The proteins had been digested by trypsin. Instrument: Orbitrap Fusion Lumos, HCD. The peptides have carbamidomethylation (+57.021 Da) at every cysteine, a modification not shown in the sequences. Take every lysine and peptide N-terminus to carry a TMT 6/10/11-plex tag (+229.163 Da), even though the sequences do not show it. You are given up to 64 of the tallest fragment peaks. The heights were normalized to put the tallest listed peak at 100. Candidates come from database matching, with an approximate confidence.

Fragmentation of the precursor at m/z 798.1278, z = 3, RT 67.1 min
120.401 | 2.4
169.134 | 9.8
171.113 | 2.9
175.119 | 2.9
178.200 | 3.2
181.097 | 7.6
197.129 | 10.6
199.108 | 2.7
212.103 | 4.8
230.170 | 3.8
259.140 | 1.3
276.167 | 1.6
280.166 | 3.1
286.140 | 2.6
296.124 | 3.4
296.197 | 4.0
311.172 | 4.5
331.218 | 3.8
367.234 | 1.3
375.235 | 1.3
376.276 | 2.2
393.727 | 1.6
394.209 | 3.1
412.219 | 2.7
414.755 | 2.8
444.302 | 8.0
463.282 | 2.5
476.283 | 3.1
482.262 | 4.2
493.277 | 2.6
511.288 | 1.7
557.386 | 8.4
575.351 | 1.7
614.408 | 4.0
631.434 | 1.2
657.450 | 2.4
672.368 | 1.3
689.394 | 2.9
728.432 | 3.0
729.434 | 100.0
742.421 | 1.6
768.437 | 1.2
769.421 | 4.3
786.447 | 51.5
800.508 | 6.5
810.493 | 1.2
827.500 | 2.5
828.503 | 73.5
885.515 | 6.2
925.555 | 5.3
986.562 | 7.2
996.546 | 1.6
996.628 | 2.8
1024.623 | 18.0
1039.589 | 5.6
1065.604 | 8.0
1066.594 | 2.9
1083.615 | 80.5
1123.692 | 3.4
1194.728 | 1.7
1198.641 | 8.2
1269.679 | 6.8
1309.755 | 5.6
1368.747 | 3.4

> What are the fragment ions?
169.134: int(VP-CO), 171.113: int(LG), 175.119: y1, 181.097: int(PT-H2O), 197.129: int(VP), 199.108: int(PT), 212.103: int(PN), 230.170: whole tag, 259.140: y2-NH3, 276.167: y2, 286.140: int(LGD), 296.197: int(VPV), 311.172: int(VPN), 331.218: b1, 367.234: int(PVVA), 375.235: y3, 393.727: y7++, 412.219: int(TVPN), 444.302: b2, 476.283: y4, 482.262: int(PVVAD), 511.288: int(PNVTV), 557.386: b3, 575.351: y5, 614.408: b4, 672.368: y6-NH3, 689.394: y6, 729.434: b5, 768.437: y7-H2O, 769.421: y7-NH3, 786.447: y7, 800.508: a6, 810.493: b6-H2O, 828.503: b6, 885.515: y8, 925.555: b7, 986.562: y9, 996.628: a8, 1024.623: b8, 1065.604: y10-H2O, 1066.594: y10-NH3, 1083.615: y10, 1123.692: b9, 1194.728: b10, 1198.641: y11, 1269.679: y12, 1309.755: b11, 1368.747: y13

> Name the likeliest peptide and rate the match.
TLLGDVPVVADPTVPNVTVTR (0.99)

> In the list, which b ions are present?
b1, b2, b3, b4, b5, b6, b7, b8, b9, b10 and b11.